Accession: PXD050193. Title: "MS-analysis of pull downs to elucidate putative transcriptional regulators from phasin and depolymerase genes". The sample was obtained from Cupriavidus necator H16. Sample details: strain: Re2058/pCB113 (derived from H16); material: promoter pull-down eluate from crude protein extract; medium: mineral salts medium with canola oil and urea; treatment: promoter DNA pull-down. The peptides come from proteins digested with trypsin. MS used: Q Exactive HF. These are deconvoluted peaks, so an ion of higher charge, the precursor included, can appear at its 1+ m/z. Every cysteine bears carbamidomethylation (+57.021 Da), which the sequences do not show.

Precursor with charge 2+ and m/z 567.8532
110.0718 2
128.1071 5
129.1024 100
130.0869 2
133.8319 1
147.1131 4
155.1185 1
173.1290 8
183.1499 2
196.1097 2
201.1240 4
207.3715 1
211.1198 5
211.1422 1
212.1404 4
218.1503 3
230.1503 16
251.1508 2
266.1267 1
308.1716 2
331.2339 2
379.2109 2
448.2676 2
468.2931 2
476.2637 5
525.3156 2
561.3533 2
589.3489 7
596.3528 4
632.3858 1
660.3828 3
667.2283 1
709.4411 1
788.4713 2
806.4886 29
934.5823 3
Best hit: VTKPLAGHLAK
Est. probability: 99%
Theoretical neutral mass: 1133.6921 Da; Precursor error: -0.2 ppm; Matched intensity: 78%; Bonds covered: 9 of 10; From protein: Large ribosomal subunit protein uL3 (rplC, Q0K619); Residues: 61-71; Order not fixed by the main ion series: V1-T2
Labelled peaks: 110.0718 immonium H, 129.1024 y1-H2O+, 130.0869 y1-NH3+, 147.1131 y1+, 173.1290 a2+, 201.1240 b2+, 218.1503 y2+, 266.1267 internal-AGH, 308.1716 internal-GHL, 331.2339 y3+, 379.2109 internal-LAGH, 468.2931 y4+, 476.2637 internal-PLAGH, 525.3156 y5+, 589.3489 internal-PLAGHL, 596.3528 y6+, 709.4411 y7+, 806.4886 y8+, 934.5823 y9+